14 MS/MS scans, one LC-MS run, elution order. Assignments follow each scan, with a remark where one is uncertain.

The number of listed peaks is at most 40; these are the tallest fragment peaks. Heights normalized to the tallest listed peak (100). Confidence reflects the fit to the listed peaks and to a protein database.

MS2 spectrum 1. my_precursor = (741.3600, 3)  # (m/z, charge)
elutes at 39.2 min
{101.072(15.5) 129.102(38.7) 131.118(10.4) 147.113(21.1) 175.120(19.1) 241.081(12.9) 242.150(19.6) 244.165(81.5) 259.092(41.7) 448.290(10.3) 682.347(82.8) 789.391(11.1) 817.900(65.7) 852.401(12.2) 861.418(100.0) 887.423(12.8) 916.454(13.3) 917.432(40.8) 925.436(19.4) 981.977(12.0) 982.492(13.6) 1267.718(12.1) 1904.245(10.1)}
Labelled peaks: 101.072 is imm(Q), 175.120 is y1, 241.081 is b2-H2O, 242.150 is int. LQ, 259.092 is b2, 682.347 is y12 2+, 789.391 is y14 2+, 817.900 is y15 2+, 852.401 is y16-H2O 2+, 861.418 is y16 2+, 916.454 is y17-H2O 2+, 925.436 is y17 2+, 981.977 is y18 2+
ID: EELQSGVDAANSAAQQYQRR at M+1, probability 0.90
Mods: none

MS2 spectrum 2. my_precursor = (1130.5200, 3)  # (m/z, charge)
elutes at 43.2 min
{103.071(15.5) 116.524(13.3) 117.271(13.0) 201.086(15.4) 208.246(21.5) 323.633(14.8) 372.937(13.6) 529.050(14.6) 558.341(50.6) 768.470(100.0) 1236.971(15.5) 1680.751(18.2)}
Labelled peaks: 201.086 is b2, 558.341 is y5, 768.470 is y7
ID: AEVTEEVEDGKEEDEEEETENSLPIPASKR at M+1, probability 0.50; AEVTEEVEDGKEEDEEEETEN[+0.9840]SLPIPASKR, probability 0.05; another sequence or form, probability 0.45

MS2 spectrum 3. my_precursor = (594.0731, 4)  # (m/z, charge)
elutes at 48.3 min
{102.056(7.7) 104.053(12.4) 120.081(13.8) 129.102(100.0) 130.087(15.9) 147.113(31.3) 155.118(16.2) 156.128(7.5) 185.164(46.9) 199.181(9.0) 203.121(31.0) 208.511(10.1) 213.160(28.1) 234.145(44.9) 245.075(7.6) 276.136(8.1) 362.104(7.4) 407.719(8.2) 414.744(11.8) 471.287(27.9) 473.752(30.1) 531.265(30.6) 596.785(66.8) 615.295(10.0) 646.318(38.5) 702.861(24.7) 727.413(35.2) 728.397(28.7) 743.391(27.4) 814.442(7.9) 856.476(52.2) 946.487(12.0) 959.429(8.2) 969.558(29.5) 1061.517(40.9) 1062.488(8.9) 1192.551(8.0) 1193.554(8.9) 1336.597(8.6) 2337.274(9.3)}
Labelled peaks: 102.056 is imm(E), 104.053 is imm(M), 129.102 is y1-H2O, 130.087 is y1-NH3, 147.113 is y1, 473.752 is y9 2+, 531.265 is y10 2+, 596.785 is y11 2+, 946.487 is y9, 1061.517 is y10, 1192.551 is y11, 1193.554 is y11 13C
ID: AKQILATVKN[+0.9840]IMDSVNLAAEDK, probability 0.35; AKQILATVKNIMDSVNLAAEDK at M+1, probability 0.15; AKQ[+0.9840]ILATVKNIMDSVNLAAEDK, probability 0.05; another sequence or form, probability 0.45

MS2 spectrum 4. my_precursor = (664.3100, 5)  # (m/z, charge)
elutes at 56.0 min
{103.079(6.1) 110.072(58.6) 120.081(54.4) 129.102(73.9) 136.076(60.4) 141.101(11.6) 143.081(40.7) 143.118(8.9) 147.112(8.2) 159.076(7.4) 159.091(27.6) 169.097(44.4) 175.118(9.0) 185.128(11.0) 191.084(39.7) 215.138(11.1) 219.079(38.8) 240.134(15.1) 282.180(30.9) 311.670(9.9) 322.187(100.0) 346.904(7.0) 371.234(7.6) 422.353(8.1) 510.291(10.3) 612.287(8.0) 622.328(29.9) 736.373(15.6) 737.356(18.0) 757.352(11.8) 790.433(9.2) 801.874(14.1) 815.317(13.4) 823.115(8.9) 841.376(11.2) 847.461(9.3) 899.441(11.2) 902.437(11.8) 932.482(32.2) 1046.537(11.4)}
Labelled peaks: 110.072 is imm(H), 120.081 is imm(F), 136.076 is imm(Y), 159.076 is int. AS, 159.091 is imm(W), 175.118 is y1, 191.084 is a2, 219.079 is b2, 311.670 is y5 2+, 322.187 is y2, 622.328 is y5, 737.356 is y6, 757.352 is b20 3+, 801.874 is b14 2+, 902.437 is b8
ID: SMLEKPTDGREVVC[+57.0215]HASAWDFYN[+0.9840]GKDFR at M+1, probability 0.60; SMLEKPTDGREVVC[+57.0215]HASAWDFYNGKDFR at M+2, probability 0.30

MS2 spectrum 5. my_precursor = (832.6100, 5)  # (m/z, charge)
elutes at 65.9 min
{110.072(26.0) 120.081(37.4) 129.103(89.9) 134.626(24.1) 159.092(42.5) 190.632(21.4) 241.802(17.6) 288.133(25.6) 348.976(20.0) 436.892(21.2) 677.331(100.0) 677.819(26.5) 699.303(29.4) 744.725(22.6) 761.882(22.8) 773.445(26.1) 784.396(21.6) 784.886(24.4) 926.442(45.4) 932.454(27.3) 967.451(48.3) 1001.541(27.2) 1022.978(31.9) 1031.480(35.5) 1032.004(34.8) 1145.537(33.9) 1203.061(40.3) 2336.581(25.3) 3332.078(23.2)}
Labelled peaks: 110.072 is imm(H), 120.081 is imm(F), 159.092 is imm(W), 288.133 is int. TW, 677.331 is b12 2+, 699.303 is y5, 784.396 is b14 2+, 926.442 is y7, 967.451 is y16 2+, 1022.978 is y17-NH3 2+, 1031.480 is y17 2+, 1145.537 is y19 2+, 1203.061 is y20 2+
ID: LKAQAHAENNEFITWN[+0.9840]DIQAC[+57.0215]VDHVNLVVQEEHER at M+1, probability 0.30; LKAQAHAENNEFITWNDIQAC[+57.0215]VDHVNLVVQEEHER at M+2, probability 0.20; another sequence or form, probability 0.50

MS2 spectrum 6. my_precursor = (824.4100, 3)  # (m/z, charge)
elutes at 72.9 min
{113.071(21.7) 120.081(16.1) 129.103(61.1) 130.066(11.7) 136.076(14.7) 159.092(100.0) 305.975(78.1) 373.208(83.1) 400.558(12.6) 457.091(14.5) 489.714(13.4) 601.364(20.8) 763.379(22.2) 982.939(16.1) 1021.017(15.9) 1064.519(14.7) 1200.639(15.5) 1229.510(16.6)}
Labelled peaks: 120.081 is imm(F), 129.103 is a2, 136.076 is imm(Y), 159.092 is imm(W), 601.364 is y5, 1021.017 is y17 2+, 1064.519 is y18 2+, 1200.639 is y10
ID: GVWSGEYSFEKEEELVELLAR at M+1, probability 0.60; another sequence or form, probability 0.40

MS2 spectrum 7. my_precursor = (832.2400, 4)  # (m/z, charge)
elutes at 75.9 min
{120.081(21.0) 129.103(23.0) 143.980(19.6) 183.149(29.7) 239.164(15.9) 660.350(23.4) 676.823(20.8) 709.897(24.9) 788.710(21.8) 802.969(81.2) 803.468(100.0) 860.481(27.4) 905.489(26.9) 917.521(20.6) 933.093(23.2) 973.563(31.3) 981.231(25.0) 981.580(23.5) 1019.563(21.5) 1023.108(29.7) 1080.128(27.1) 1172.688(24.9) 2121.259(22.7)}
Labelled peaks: 802.969 is y15 2+, 803.468 is y15 2+ 13C, 860.481 is y16 2+, 973.563 is y18 2+
ID: SSPLVNAALEGKLVLLDGIHRVNAGTLAVLQR at M+1, probability 0.55; another sequence or form, probability 0.45

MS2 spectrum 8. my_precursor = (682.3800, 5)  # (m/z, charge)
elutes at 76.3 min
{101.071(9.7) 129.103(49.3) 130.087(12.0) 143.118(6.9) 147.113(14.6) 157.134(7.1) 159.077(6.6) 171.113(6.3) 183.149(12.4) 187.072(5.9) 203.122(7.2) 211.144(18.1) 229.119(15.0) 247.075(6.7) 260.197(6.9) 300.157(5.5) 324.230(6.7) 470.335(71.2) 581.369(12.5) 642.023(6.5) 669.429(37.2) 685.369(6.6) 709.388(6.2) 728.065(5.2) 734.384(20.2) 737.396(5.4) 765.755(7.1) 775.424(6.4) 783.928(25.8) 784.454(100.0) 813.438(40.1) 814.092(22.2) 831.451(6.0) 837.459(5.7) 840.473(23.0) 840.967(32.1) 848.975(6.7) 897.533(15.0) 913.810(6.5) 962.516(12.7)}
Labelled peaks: 101.071 is imm(Q), 129.103 is y1-H2O, 130.087 is y1-NH3, 143.118 is int. GL-CO, 147.113 is y1, 159.077 is int. DA-CO, 171.113 is int. GL, 187.072 is int. DA, 211.144 is b2-NH3, 229.119 is int. EV, 247.075 is int. DM, 260.197 is y2, 300.157 is int. LDA, 324.230 is b3-NH3, 470.335 is y4, 581.369 is y5-NH3, 669.429 is y6, 685.369 is b18 3+, 734.384 is b13 2+, 737.396 is b20 3+, 775.424 is b14-NH3 2+, 783.928 is b14 2+, 784.454 is y7, 813.438 is b22 3+, 831.451 is b15-H2O 2+, 840.473 is b15 2+, 840.967 is b15 2+ 13C, 897.533 is y8
ID: KVLQAGSSRPWQEVLKDMVGLDALDAQPLLK at M+2, probability 0.90
Mods: none

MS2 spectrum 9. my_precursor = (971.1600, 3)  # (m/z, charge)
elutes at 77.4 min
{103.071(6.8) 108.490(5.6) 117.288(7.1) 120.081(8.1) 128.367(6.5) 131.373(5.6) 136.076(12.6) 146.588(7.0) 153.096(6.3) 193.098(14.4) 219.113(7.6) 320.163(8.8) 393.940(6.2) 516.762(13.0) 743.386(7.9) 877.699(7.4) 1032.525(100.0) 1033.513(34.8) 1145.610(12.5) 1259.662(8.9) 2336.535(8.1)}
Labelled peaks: 120.081 is imm(F), 136.076 is imm(Y), 193.098 is a2, 219.113 is int. AF, 320.163 is b3, 516.762 is y9 2+, 1032.525 is y9, 1145.610 is y10
ID: GYVNFVNEVFHQAFLLPSC[+57.0215]EIAVTR at M+1, probability 0.45; GYVNFVN[+0.9840]EVFHQAFLLPSC[+57.0215]EIAVTR, probability 0.05; GYVN[+0.9840]FVNEVFHQAFLLPSC[+57.0215]EIAVTR, probability 0.05; another sequence or form, probability 0.45

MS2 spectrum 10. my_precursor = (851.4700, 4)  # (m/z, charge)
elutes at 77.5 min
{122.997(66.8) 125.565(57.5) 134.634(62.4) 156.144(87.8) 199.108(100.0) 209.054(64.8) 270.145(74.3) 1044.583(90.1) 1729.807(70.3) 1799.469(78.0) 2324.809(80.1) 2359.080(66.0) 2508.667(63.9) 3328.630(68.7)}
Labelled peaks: 199.108 is b2, 270.145 is b3, 1044.583 is y10
ID: TPAPATTTSHNPLANILSKVEITPESILSALSK at M+1, probability 0.45; TPAPATTTSHN[+0.9840]PLANILSKVEITPESILSALSK, probability 0.10; TPAPATTTSHNPLAN[+0.9840]ILSKVEITPESILSALSK, probability 0.05; another sequence or form, probability 0.40

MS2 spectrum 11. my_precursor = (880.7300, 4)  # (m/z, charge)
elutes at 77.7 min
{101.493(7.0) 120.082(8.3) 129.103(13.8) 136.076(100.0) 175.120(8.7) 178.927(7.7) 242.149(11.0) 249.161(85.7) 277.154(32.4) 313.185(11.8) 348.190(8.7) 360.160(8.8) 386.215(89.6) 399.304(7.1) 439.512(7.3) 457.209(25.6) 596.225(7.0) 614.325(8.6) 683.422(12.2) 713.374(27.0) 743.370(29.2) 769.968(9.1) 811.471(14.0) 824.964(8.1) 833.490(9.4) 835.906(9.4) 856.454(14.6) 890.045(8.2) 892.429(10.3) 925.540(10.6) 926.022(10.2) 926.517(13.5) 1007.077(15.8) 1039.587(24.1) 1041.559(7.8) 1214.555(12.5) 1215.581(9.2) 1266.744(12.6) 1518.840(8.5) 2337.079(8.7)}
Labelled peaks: 136.076 is imm(Y), 175.120 is y1, 242.149 is int. LQ, 249.161 is a2, 277.154 is b2, 313.185 is int. LQA, 348.190 is int. ALY, 683.422 is y6, 811.471 is y7, 824.964 is y15-NH3 2+, 833.490 is y15 2+, 890.045 is y16 2+, 925.540 is y17 2+, 926.517 is y8, 1007.077 is y18 2+, 1039.587 is y9, 1266.744 is y11
ID: YLDSDTEKELQALYALQASIVKLDQPANLLR at M+1, probability 0.85; another sequence or form, probability 0.15
Mods: none

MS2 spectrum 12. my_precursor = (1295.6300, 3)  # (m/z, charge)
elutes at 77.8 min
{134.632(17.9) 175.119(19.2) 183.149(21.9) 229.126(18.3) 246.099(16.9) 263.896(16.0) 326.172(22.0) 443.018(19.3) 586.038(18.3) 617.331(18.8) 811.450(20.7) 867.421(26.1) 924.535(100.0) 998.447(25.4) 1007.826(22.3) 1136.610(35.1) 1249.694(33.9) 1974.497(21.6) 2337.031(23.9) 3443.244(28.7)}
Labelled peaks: 175.119 is y1, 326.172 is int. IPD, 617.331 is y5, 811.450 is b7, 867.421 is y7, 924.535 is b8, 998.447 is y8, 1136.610 is b10, 1249.694 is b11
ID: RPM[+15.9949]SIPIIPDIPIVDAQSGEDYDSFLMYSDDVLR at M+1, probability 0.40; RP[+15.9949]MSIPIIPDIPIVDAQSGEDYDSFLMYSDDVLR at M+1, probability 0.05; RPMSIP[+15.9949]IIPDIPIVDAQSGEDYDSFLMYSDDVLR at M+1, probability 0.05; another sequence or form, probability 0.50

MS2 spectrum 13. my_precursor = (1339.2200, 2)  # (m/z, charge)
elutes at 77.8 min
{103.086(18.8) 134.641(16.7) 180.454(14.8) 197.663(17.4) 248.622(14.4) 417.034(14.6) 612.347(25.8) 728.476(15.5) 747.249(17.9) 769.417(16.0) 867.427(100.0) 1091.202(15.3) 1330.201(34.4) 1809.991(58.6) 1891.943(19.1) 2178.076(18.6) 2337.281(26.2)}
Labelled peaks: 612.347 is b5, 867.427 is y8, 1330.201 is parent-NH3 2+, 1809.991 is b16
ID: INRIDIVTLLEGPIFDYGNISGTR at M+1, probability 0.60; another sequence or form, probability 0.40

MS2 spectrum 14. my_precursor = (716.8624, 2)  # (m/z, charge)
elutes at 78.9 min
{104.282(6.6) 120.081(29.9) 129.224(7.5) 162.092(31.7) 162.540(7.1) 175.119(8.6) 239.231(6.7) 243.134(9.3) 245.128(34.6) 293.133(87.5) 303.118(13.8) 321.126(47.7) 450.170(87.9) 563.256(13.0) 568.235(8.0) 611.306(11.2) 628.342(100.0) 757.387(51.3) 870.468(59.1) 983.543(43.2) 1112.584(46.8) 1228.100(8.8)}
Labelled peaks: 120.081 is imm(F), 175.119 is y1, 243.134 is int. EL, 293.133 is a2, 303.118 is b2-H2O, 321.126 is b2, 450.170 is b3, 563.256 is b4, 611.306 is y5-NH3, 628.342 is y5, 757.387 is y6, 870.468 is y7, 983.543 is y8, 1112.584 is y9
ID: [+26.0157]-FM[+15.9949]ELLEPLNER, probability 0.90
Mods: an acetaldehyde adduct on the N-terminus and oxidation on M2

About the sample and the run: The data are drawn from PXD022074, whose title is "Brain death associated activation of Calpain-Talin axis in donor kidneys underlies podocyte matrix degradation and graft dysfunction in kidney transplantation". In terms of species, the sample is from Homo sapiens. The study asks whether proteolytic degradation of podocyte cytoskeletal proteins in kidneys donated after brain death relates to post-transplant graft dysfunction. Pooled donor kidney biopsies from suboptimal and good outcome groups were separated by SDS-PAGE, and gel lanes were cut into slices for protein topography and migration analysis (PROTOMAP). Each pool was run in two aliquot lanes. Experimental condition: run type: fraction series; material: kidney cortex biopsy, pooled; fraction: gel slice 05. The protease used was trypsin. Instrument used: Q Exactive HF.